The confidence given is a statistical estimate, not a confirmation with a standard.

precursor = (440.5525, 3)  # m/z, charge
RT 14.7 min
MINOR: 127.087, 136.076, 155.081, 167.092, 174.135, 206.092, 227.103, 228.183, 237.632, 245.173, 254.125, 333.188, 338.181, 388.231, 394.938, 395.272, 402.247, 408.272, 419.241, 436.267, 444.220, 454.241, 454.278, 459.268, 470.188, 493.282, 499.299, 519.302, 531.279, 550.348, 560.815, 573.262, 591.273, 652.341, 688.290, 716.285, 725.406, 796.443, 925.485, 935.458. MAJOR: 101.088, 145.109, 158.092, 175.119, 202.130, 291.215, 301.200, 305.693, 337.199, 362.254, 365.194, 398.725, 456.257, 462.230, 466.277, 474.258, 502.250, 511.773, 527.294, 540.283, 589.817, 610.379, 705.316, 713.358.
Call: [+144.1021]-GYHLNEEGTR - confident
Modified residues: an iTRAQ 4-plex tag on the N-terminus
Molecular formula: C53[13C]3H86N17[15N]O19
Error: -2.3 ppm
Cleavages seen: 8 of 9
Protein: Fibulin-1 (FBLN1, P23142)
Position in protein: 344-353
Stretches of unproven order: G8-T9
Ion assignments:
474.258,a3
145.109,tag ion
175.119,y1
502.250,b3
705.316,y6
202.130,b1
365.194,b2
462.230,y4
158.092,y1-NH3
337.199,a2
333.188,y3
136.076,imm Y
174.135,a1
591.273,y5
688.290,y6-NH3
444.220,y4-H2O

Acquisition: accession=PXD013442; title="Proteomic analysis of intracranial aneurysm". Taxonomy: Homo sapiens. Proteolysis: trypsin. The measurements used LTQ Orbitrap as the mass spectrometer and HCD for fragmentation.